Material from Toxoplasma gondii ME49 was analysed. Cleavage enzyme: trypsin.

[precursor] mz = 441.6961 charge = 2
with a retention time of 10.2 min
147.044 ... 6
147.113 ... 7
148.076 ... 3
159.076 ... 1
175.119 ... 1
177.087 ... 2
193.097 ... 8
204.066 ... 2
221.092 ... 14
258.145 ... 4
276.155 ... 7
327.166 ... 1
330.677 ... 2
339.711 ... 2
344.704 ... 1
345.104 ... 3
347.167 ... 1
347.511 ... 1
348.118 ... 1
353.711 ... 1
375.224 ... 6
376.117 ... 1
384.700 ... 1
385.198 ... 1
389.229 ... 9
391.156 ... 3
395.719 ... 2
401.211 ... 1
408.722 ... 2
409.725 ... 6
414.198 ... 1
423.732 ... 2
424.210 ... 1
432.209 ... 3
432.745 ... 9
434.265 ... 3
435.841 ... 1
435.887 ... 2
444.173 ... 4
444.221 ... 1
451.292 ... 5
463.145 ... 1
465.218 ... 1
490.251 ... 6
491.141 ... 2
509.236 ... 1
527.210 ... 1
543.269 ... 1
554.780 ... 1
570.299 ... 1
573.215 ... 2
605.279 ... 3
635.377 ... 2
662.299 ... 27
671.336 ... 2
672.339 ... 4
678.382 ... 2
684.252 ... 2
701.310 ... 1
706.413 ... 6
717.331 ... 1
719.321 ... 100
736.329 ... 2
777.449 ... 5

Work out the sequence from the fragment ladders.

The neutral mass calculated from the precursor m/z 441.6961 and charge 2+ is 881.378 Da.

y ladder, starting at 19.018 for water plus a proton, read from the C-terminus:
y1 147.113: +128.095 = K
y2 276.155: +129.042 = E
y3 375.224: +99.069 = V
y4 490.251: +115.027 = D
y5 605.279: +115.028 = D
y6 662.299: +57.020 = G
y7 719.321: +57.022 = G
Last y ion to MH+: 163.06 = Y

YGGDDVEK matches; calculated mass 881.377 Da.

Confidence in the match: 99%
Labelled peaks:
y1 147.113
a2 193.097
b2 221.092
y2-H2O 258.145
y2 276.155
internal-GGDD 345.104
y3 375.224
y4 490.251
y5 605.279
y6 662.299
y7-H2O 701.310
y7 719.321